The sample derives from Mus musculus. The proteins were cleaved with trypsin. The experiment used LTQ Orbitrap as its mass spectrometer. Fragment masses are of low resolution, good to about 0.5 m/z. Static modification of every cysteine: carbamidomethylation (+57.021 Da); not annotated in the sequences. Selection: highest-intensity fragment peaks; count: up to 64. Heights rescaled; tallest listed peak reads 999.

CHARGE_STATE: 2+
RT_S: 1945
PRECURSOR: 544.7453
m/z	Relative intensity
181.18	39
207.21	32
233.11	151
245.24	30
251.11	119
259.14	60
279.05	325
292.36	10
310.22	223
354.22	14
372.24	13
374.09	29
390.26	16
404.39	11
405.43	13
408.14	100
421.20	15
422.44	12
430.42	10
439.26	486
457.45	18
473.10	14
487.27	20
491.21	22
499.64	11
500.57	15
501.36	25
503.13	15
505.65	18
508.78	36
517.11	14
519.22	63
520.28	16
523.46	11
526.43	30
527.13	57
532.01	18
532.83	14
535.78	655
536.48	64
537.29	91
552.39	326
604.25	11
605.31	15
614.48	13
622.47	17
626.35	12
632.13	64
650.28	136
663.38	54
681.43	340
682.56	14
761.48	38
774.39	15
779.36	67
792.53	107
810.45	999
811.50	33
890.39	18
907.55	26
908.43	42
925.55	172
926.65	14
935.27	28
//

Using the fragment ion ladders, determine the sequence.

At charge 2+, a precursor m/z of 544.7453 gives a neutral mass of 1087.476 Da.

Series: y; read from: C-terminus; start: water plus a proton (19.018):
y ion 181.18: +162.16 = an open gap
y ion 310.22: +129.04 = E
y ion 439.26: +129.04 = E
y ion 552.39: +113.13 = L/I
y ion 681.43: +129.04 = E
y ion 810.45: +129.02 = E
y ion 925.55: +115.10 = D
Going from the last y ion to the whole peptide (MH+): 162.93 = Y

b fragments, read from the N-terminus, starting with one proton (1.007):
b2 279.05: +278.04 = possibly D + Y, or F + M, or M + M(+15.99)
b3 408.14: +129.09 = E
b4 537.29: +129.15 = E
b5 650.28: +112.99 = L/I
b6 779.36: +129.08 = E
End of the b ladder to MH+ - H2O: 291.11 = possibly C(+57.02) + M, or K/Q + Y

Partial sequence: YDEELEE[gap 162.16]. L = Leu or Ile.

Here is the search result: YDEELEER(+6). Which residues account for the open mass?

Gap 162.16 -> R(+6) (162.121)
Total: 1087.477 Da calculated, 1087.476 Da from the precursor.

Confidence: 99%
Ion assignments: y1 (181.18) | y2 (310.22) | y3 (439.26) | y4 (552.39) | y5 (681.43) | y6 (810.45) | y7 (925.55) | b2 (279.05) | b3 (408.14) | b4 (537.29) | b5 (650.28) | b6 (779.36) | y5-18 (663.38) | y7-18 (907.55) | b4-18 (519.22) | b6-18 (761.48) | a2 (251.11) | parent-18(2+) (535.78) | b4-18 isotope (520.28) | y5 isotope (682.56) | y6 isotope (811.50) | y7 isotope (926.65)